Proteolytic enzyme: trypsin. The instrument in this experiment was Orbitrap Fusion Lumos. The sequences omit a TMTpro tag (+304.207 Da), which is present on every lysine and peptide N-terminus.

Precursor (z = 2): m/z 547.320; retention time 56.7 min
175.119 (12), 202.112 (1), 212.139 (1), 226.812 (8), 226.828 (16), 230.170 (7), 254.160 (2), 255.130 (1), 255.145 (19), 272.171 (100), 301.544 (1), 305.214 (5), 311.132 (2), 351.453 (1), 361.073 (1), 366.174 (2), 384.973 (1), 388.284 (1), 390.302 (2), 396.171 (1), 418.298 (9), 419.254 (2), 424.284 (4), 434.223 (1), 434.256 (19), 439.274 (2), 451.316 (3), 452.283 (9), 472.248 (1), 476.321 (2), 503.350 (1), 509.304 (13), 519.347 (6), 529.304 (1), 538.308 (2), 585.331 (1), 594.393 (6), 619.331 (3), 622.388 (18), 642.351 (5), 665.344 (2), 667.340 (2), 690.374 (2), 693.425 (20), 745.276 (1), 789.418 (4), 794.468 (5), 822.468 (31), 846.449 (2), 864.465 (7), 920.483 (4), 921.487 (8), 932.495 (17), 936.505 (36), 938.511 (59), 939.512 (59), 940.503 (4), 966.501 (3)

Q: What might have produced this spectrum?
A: FGIAEPR
Assignment confidence: very high, 99%
Other possibilities: none found

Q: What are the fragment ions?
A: 175.119 -> y1; 254.160 -> y2-H2O; 255.145 -> y2-NH3; 272.171 -> y2; 305.214 -> whole tag; 424.284 -> a1; 452.283 -> b1; 472.248 -> y4; 509.304 -> b2; 585.331 -> y5; 594.393 -> a3; 622.388 -> b3; 642.351 -> y6; 693.425 -> b4; 794.468 -> a5; 822.468 -> b5

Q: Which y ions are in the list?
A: y1, y2, y4, y5 and y6.

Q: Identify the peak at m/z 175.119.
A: m/z 175.119 is identified as y1, representing the last residue (R), charge 1+.